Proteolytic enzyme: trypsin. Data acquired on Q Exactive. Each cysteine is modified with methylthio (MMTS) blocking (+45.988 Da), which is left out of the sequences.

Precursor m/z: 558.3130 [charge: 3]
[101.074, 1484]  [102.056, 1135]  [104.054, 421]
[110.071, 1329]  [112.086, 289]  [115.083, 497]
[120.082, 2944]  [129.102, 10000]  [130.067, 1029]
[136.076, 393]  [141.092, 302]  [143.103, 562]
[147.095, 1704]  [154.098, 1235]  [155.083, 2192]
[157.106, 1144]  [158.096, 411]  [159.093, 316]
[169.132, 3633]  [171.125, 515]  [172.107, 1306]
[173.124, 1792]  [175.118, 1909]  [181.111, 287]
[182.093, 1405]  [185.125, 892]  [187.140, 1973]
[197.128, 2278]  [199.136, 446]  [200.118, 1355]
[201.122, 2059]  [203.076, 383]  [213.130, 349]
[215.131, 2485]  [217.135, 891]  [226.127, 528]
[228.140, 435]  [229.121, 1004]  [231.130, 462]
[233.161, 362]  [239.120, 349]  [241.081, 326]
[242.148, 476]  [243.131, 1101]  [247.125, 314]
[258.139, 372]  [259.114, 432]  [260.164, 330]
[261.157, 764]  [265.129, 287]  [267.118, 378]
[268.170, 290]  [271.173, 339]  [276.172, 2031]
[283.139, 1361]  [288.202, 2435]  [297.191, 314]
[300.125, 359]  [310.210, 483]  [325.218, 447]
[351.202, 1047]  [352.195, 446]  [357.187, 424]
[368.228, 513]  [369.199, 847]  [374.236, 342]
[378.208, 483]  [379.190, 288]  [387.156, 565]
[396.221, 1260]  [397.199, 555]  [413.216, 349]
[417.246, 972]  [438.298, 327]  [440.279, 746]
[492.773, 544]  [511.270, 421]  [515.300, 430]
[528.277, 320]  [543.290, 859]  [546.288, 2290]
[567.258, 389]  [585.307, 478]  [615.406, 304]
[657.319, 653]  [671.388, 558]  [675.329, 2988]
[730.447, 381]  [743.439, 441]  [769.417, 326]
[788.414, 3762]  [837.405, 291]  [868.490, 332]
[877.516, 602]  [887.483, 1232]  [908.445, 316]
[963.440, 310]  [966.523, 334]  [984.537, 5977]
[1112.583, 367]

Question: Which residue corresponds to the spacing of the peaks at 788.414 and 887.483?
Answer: That is a gap of 99.069, so it matches valine (V) (residue mass 99.068).

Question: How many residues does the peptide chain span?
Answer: Peptide length = 14 residues.

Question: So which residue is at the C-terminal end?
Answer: Arginine, written R.

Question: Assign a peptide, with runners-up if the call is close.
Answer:
1. QATIFKPVLEEELR - 0.99

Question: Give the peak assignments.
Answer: [(102.056, "imm(E)"), (112.086, "imm(R-NH3)"), (120.082, "imm(F)"), (172.107, "a2+"), (175.118, "y1+"), (182.093, "b2-H2O+"), (283.139, "b3-H2O+"), (288.202, "y2+"), (310.210, "int PVL"), (396.221, "b4-H2O+"), (417.246, "y3+"), (492.773, "y8++"), (528.277, "y4-H2O+"), (543.290, "b5-H2O+"), (546.288, "y4+"), (657.319, "y5-H2O+"), (671.388, "b6-H2O+"), (675.329, "y5+"), (769.417, "b7-NH3+"), (788.414, "y6+"), (868.490, "b8-NH3+"), (887.483, "y7+"), (966.523, "y8-H2O+"), (984.537, "y8+")]

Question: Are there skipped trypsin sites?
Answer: No missed sites.

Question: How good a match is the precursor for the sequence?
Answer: The deviation from the calculated m/z of 558.3138 is -1.4 ppm.

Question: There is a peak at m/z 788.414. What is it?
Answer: That's y6+ at m/z 788.414, in other words the last 6 residues (LEEELR), charge 1+.

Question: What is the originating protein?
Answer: glycerol kinase (KY290_018962, A0ABQ7VFT7), residues 483 to 496.